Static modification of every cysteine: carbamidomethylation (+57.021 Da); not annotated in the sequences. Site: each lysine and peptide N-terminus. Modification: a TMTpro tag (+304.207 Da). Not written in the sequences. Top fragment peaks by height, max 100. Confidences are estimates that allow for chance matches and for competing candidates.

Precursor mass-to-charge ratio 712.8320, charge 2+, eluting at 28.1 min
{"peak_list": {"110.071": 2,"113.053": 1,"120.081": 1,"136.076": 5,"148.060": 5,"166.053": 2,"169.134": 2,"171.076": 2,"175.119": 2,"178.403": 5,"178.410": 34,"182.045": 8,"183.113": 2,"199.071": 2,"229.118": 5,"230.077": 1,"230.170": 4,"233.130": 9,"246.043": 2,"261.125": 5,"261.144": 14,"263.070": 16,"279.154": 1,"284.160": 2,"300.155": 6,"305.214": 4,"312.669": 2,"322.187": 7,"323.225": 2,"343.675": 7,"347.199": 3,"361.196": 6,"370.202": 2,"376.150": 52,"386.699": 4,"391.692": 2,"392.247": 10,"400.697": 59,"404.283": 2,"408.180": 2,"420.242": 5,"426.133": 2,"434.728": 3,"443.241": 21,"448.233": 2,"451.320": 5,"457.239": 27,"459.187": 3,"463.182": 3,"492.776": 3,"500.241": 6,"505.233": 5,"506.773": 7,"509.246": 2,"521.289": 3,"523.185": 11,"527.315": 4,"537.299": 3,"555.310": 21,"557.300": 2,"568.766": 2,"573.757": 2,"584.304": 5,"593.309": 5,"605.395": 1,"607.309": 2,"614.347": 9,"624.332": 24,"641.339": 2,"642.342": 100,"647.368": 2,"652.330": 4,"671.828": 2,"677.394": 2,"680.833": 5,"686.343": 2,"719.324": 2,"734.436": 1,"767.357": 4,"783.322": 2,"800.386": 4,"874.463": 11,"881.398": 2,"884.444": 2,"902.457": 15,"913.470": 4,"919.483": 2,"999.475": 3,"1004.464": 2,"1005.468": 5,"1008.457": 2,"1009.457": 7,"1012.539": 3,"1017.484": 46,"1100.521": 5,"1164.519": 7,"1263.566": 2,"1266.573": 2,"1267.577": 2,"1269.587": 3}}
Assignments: 148.060 [y1+ +E], 261.144 [y2+ +L], 408.180 [y3+ +M[Oxidation]], 783.322 [y6+ +PYD], 392.247 [b1+ +S], 555.310 [b2+ +Y], 642.342 [b3+ +S], 902.457 [b5+ +PY], 1017.484 [b6+ +D], 1164.519 [b7+ +M[Oxidation]], 719.324 [y6-CH4SO+], 537.299 [b2-H2O+], 624.332 [b3-H2O+], 884.444 [b5-H2O+], 999.475 [b6-H2O+], 1100.521 [b7-CH4SO+], 527.315 [a2+], 614.347 [a3+], 874.463 [a5+], 680.833 [precursor-CH4SO++], 376.150 [internal PYD], 426.133 [internal YDM[Oxidation]], 463.182 [internal SPYD], 523.185 [internal PYDM[Oxidation]], 136.076 [imm. Y], 305.214 [intact tag]
Call: SYSPYDM[Oxidation]LE
How sure: secure
Precursor error: -0.5 ppm; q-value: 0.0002; Peptide ends: one end was not made by the enzyme

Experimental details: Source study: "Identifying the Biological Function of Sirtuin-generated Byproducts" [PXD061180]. The material is from Homo sapiens. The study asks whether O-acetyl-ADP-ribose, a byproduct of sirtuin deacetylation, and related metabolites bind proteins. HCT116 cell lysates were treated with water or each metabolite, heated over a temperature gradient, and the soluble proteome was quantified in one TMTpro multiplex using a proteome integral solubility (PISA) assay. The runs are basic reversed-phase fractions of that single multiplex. Experimental condition: strain: HCT116; material: cell lysate; extract: soluble fraction after 48-58 °C heat gradient; multiplexed treatments: water control, O-acetyl-ADP-ribose, ADP-ribose, nicotinamide, NAD, AMP (1 mM each). The digest was prepared with trypsin. Precursors were fragmented using HCD; instrument: Orbitrap Fusion Lumos.